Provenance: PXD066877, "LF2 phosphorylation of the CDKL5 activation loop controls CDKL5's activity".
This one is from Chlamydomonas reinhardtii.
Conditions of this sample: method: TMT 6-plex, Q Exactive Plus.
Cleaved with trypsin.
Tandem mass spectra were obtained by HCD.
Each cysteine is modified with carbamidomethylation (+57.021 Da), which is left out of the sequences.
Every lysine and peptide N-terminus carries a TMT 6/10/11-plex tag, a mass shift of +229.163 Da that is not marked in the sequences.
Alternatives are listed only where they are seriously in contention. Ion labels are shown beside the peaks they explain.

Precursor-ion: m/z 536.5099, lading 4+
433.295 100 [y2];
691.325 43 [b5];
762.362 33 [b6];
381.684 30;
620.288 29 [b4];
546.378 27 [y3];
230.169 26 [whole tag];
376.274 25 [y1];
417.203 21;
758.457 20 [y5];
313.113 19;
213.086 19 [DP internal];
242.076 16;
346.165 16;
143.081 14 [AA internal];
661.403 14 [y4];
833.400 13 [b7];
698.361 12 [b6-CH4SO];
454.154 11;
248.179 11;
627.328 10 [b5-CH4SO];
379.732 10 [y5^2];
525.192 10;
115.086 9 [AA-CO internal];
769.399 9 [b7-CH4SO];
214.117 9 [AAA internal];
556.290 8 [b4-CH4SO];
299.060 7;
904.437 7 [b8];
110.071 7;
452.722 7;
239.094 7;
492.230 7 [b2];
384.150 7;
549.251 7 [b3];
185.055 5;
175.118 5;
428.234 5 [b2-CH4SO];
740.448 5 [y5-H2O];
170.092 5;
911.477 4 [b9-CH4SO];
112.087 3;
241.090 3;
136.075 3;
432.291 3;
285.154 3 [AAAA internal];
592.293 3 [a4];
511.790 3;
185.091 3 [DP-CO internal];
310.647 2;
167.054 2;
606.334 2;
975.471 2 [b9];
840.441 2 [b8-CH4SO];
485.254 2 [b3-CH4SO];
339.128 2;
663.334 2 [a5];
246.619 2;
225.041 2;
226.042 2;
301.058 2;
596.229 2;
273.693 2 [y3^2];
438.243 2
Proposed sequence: M[Oxidation]DGAAAAAAAGS[Phospho]DPDLGK (confidence 99%)
Modifications: oxidation on M1 and phosphorylation on S12; Calculated mass: 2142.0070 Da; Mass error: +1.6 ppm; Source protein: Flagellar associated protein (CHLRE_14g614850v5, A0A2K3CXH6); Protein positions: 729-746; Protein's organism: Chlamydomonas reinhardtii; Observed mass: 2142.010 Da; Residues the ladder does not order: M1-D2, A10-D13